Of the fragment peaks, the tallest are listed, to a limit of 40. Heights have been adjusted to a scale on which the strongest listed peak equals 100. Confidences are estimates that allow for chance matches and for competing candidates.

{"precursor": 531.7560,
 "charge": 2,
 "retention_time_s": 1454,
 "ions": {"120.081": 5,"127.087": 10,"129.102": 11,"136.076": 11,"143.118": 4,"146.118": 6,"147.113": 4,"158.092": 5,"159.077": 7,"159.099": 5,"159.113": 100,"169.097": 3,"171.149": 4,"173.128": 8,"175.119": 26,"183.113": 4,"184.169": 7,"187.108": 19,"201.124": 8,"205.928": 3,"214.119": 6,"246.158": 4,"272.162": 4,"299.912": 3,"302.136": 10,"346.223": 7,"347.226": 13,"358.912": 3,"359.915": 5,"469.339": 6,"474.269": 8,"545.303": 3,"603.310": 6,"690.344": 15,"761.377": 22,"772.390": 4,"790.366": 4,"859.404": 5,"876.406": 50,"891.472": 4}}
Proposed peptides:
1. SVDASEEVAR (high)
PTMs: none
Formula: C42H71N13O19
Matched intensity: 64%
Bonds covered: 7 of 9
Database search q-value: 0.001
From protein: Uncharacterized protein (PTSG_08100, F2UHZ9)
Location: 528-537
Species: Salpingoeca rosetta
Order not fixed by the main ion series: S1-V2, E7-V8
Assigned peaks: 158.092 y1-17, 159.077 internal AS, 159.113 a2, 169.097 b2-18, 175.119 y1, 187.108 b2, 246.158 y2, 302.136 b3, 474.269 y4, 603.310 y5, 690.344 y6, 761.377 y7, 876.406 y8

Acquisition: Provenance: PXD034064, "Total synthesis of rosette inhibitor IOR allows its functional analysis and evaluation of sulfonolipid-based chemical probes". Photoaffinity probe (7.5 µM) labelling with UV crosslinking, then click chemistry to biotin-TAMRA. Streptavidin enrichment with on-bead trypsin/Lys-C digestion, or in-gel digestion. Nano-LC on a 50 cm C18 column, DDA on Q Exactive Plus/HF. The protease used was trypsin.